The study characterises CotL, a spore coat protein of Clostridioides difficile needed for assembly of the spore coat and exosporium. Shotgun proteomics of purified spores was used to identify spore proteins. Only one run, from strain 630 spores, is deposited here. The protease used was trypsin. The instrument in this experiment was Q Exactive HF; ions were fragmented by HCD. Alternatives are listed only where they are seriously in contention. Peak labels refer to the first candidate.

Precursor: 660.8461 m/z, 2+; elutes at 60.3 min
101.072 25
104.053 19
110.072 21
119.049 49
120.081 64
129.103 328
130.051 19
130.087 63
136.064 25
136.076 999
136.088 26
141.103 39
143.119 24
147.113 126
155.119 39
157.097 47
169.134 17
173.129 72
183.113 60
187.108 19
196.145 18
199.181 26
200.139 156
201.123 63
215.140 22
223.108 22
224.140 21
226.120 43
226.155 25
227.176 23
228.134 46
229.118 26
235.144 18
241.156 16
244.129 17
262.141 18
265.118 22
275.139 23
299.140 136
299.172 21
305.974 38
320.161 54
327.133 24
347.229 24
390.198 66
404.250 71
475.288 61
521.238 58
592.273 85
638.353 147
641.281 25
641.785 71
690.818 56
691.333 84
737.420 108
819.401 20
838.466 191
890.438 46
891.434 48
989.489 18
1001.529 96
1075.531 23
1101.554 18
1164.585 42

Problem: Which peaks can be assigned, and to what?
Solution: y1 (147.113); y3 (347.229); y4 (404.250); y5 (475.288); y6 (638.353); y7 (737.420); y8 (838.466); y9 (1001.529); y10 (1164.585); b2 (157.097); b3 (320.161); y1-NH3 (130.087); a2 (129.103); int(TV-CO) (173.129); int(TV-H2O) (183.113); int(TV) (201.123); int(YT) (265.118); int(YY-CO) (299.140); int(YY) (327.133); immonium Y (136.076)

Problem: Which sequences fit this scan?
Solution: GVYYTVYAGSLK - confident, 99%

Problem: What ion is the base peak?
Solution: m/z 136.076 is assigned as immonium Y, that is, the immonium ion of tyrosine.

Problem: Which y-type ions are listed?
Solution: y1, y3, y4, y5, y6, y7, y8, y9 and y10.